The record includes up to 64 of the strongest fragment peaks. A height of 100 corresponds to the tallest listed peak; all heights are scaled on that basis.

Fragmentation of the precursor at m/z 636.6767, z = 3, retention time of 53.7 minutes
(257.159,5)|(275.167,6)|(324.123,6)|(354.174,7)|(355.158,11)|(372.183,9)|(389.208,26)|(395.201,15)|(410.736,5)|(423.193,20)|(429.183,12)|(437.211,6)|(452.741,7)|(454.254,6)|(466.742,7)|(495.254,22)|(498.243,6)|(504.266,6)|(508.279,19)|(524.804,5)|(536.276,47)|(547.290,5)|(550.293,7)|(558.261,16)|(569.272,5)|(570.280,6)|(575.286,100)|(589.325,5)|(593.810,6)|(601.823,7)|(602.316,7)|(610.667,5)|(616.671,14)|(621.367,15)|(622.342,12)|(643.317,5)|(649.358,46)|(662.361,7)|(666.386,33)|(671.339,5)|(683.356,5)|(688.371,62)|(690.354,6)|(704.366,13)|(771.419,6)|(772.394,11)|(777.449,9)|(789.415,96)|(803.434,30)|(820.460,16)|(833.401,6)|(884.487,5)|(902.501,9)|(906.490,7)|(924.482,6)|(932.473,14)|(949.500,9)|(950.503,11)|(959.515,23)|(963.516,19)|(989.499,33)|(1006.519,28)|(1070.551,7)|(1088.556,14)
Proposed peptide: VGEHILK[Carbamyl]EGLTIWNQK - 90%
PTMs: carbamylation on K7 | Molecular formula: C86H138N24O25 | Backbone bonds with an ion: 11 of 15 | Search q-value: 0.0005 | Observed mass: 1907.008 Da | Residues whose order the peaks leave open: V1-H4, Q15-K16
Peaks accounted for:
(257.159,5) (y2-H2O)|(275.167,6) (y2)|(324.123,6) (none)|(354.174,7) (none)|(355.158,11) (none)|(372.183,9) (y3-NH3)|(389.208,26) (y3)|(395.201,15) (a4)|(410.736,5) (b7^2)|(423.193,20) (b4)|(429.183,12) (int. WNQ)|(437.211,6) (int. GEHI)|(452.741,7) (none)|(454.254,6) (none)|(466.742,7) (b8-NH3^2)|(495.254,22) (b9-NH3^2)|(498.243,6) (none)|(504.266,6) (none)|(508.279,19) (a5)|(524.804,5) (none)|(536.276,47) (b5)|(547.290,5) (none)|(550.293,7) (none)|(558.261,16) (y4-NH3)|(569.272,5) (none)|(570.280,6) (none)|(575.286,100) (y4)|(589.325,5) (none)|(593.810,6) (none)|(601.823,7) (b11-H2O^2)|(602.316,7) (b11-NH3^2)|(610.667,5) (none)|(616.671,14) (none)|(621.367,15) (a6)|(622.342,12) (none)|(643.317,5) (none)|(649.358,46) (b6)|(662.361,7) (none)|(666.386,33) (none)|(671.339,5) (y5-NH3)|(683.356,5) (none)|(688.371,62) (y5)|(690.354,6) (none)|(704.366,13) (none)|(771.419,6) (none)|(772.394,11) (y6-NH3)|(777.449,9) (none)|(789.415,96) (y6)|(803.434,30) (b7-NH3)|(820.460,16) (b7)|(833.401,6) (none)|(884.487,5) (y7-H2O)|(902.501,9) (y7)|(906.490,7) (none)|(924.482,6) (none)|(932.473,14) (b8-NH3)|(949.500,9) (b8)|(950.503,11) (none)|(959.515,23) (y8)|(963.516,19) (none)|(989.499,33) (b9-NH3)|(1006.519,28) (b9)|(1070.551,7) (y9-H2O)|(1088.556,14) (y9)

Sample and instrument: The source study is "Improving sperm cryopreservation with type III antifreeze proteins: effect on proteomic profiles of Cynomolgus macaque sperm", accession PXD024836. Sample details: organism: Macaca fascicularis; material: sperm. Digestion of the proteins employed trypsin. Spectrometer: timsTOF Pro.